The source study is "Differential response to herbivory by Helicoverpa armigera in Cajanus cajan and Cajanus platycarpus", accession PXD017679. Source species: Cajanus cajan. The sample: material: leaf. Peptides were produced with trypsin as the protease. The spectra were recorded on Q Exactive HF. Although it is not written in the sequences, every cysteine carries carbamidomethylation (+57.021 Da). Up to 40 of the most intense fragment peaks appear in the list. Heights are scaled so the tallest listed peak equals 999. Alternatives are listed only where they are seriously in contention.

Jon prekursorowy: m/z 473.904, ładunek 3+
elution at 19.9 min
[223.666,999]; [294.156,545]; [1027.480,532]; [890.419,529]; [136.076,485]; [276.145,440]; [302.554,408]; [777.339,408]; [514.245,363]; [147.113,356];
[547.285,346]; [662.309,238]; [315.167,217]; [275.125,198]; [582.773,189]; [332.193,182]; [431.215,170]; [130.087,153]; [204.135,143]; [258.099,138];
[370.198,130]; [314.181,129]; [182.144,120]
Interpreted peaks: 147.11 y1 +K | 204.14 y2 +G | 332.19 y3 +Q | 547.29 y5 +SQ | 662.31 y6 +D | 777.34 y7 +D | 890.42 y8 +L | 1027.48 y9 +H | 514.25 y9++ | 582.77 y10++ +H | 130.09 y1-NH3 | 314.18 y3-H2O | 315.17 y3-NH3 | 275.13 int. HH | 294.16 int. GVH | 431.22 int. GVHH
Proposed peptides:
1. VGVHHLDDSQQGK (99%)
PTMs: none
Elemental formula: C59H94N20O21
Theoretical neutral mass: 1418.6902 Da
Share of listed intensity explained: 63%
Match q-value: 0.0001
Protein: Rae1-like protein At1g80670 family (KK1_022942, A0A151T0F9)
Position in protein: 219-231
Organism: Cajanus cajan
Residues the ladder does not order: V1-V3, S9-Q10